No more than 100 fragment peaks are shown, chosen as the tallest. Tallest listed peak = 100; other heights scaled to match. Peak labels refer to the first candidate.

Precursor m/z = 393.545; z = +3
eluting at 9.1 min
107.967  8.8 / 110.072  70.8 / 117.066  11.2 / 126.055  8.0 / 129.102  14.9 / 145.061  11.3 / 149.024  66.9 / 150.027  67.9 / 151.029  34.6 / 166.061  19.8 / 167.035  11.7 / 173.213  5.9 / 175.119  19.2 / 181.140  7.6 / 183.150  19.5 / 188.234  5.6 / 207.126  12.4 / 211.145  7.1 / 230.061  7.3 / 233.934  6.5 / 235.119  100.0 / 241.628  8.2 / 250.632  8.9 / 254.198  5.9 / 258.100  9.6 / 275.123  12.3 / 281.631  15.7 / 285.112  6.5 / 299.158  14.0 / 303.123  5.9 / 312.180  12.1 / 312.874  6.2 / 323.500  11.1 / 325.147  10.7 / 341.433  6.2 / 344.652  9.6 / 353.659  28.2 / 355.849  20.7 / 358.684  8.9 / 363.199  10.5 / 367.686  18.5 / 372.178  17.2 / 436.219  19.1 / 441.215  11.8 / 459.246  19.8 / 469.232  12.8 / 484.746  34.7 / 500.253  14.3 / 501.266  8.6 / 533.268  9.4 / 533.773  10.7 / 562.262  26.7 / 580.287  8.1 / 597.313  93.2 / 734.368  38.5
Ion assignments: 175.12 [y1 +R], 363.20 [y3 +TS], 500.25 [y4 +H], 250.63 [y4++], 597.31 [y5 +P], 299.16 [y5++], 734.37 [y6 +H], 367.69 [y6++], 436.22 [y7++ +H], 484.75 [y8++ +P], 323.50 [y8+++], 533.27 [y9++ +P], 355.85 [y9+++], 211.15 [b2 +IP], 459.25 [b8++], 241.63 [y4-H2O++], 580.29 [y5-NH3], 358.68 [y6-H2O++], 183.15 [a2], 372.18 [PHH internal], 469.23 [PPHH internal], 110.07 [imm. H], 533.77 [y9++ isotope]
Assignment: IPPHHPHTSR
Confidence: 99%
PTMs: none
Calculated monoisotopic mass: 1177.6105 Da
Backbone bonds with an ion: 9 of 9
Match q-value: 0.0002
Protein match: Proteasome inhibitor PI31 subunit (PSMF1, Q92530)
Protein's organism: Homo sapiens
Residues whose order the peaks leave open: none

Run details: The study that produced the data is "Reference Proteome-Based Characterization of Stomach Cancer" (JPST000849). The biological source of the sample is Homo sapiens. Sample details: strain: SNU-16; material: cells; health: stomach cancer; fraction: fraction 6. Peptides were generated by digestion with trypsin. Spectra were recorded on Q Exactive using HCD fragmentation.